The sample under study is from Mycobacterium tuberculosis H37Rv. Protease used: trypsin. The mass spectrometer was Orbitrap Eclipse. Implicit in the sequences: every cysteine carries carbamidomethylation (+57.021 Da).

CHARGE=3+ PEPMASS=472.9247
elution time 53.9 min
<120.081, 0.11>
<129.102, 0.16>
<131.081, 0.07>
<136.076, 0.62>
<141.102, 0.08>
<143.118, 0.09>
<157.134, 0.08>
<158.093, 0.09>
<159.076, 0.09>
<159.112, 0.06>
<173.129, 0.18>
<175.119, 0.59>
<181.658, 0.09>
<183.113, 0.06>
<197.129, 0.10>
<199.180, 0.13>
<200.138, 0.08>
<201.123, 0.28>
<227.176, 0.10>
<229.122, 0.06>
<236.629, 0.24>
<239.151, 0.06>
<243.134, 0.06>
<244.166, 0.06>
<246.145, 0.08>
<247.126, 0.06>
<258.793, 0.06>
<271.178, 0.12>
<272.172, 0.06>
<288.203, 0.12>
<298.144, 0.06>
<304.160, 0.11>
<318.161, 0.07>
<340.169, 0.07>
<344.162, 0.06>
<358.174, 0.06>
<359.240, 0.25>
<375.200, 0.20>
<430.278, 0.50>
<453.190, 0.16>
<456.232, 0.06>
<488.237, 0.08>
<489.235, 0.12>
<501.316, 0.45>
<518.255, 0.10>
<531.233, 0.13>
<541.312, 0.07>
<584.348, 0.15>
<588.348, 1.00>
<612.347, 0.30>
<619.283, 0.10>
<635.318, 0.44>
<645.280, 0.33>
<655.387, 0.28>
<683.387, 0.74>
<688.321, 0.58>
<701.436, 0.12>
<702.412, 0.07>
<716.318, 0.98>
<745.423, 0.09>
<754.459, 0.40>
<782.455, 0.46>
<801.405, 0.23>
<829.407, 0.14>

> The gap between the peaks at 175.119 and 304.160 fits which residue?
Measured gap 129.041 versus residue mass 129.043: a match to glutamate (E).

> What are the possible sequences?
VRDLGAAVYPAER (confidence 99%)

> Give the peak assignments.
b7 at 683.387, imm. Y at 136.076, y1 at 175.119, b8 at 782.455, y5 at 635.318, a8 at 754.459, b6 at 612.347, a7 at 655.387, y4 2+ at 236.629, y3 at 375.200, y2 at 304.160, b2-NH3 2+ at 120.081, y1-NH3 at 158.093, b5 at 541.312, y5 2+ at 318.161, y3-NH3 at 358.174, b2-NH3 at 239.151
Probable second peptide in the scan: VRCDGGALSAAALR (3+, m/z 472.92): y2 at 288.203, y3 at 359.240, y4 at 430.278, y5 at 501.316, b4 at 531.233, y6 at 588.348, b6 at 645.280, y7 at 701.436, b7 at 716.318